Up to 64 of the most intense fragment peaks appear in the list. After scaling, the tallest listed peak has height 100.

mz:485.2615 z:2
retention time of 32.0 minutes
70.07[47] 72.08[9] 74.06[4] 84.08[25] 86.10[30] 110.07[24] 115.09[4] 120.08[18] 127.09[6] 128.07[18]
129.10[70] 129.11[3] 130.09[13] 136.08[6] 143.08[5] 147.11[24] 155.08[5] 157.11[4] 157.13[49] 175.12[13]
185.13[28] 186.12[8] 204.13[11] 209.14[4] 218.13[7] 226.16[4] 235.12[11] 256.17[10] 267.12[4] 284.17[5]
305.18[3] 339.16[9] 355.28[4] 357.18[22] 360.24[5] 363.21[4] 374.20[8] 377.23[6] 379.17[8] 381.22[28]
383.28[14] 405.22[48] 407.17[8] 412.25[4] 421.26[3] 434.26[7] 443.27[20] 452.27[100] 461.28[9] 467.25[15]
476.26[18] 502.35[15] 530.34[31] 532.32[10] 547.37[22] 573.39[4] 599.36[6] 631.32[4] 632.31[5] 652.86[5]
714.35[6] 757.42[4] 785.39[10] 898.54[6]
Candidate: ALAAFDPHK (confidence 99%)
Modifications: none
Elemental formula: C45H68N12O12
Error: +0.5 ppm
Matched intensity: 43%
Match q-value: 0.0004
Measured neutral mass: 968.508 Da
Order not fixed by the main ion series: A1-L2, A4-D6
Peaks accounted for: 129.10 y1-H2O+ | 157.13 a2+ | 70.07 imm. P | 86.10 imm. L/I | 381.22 y3+ | 185.13 b2+ | 84.08 imm. K-NH3 | 110.07 imm. H | 147.11 y1+ | 476.26 parent-H2O++ | 120.08 imm. F | 130.09 y1-NH3+ | 256.17 b3+ | 785.39 y7+ | 714.35 y6+ | 284.17 y2+ | 363.21 y3-H2O+
Probable second peptide in the scan: RTFPEPGDHPGVLATGKR (4+), giving 175.12 y1+ | 360.24 y3+ | 405.22 b3+ | 461.28 y4+ | 532.32 y5+ | 631.32 b5+

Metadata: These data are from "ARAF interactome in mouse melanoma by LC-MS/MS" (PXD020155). The sample originates from Mus musculus. The study asks which proteins bind ARAF in NRAS-mutated mouse melanoma cells. Endogenous ARAF was immunoprecipitated from ARAF-only cells (BRAF and CRAF double knockout, 5 replicates) and from control cells with shRNA knockdown of ARAF (4 replicates). The immune complexes were compared by label-free quantitative LC-MS/MS. Experimental condition: strain: NRAS-mutated mouse melanoma cells; material: cultured melanoma cells; medium: HAM F-12 with 10% fetal bovine serum; extract: anti-ARAF immunoprecipitation, on-bead tryptic digest. The protease here was trypsin. Acquisition details: instrument Q Exactive HF-X, fragmentation HCD.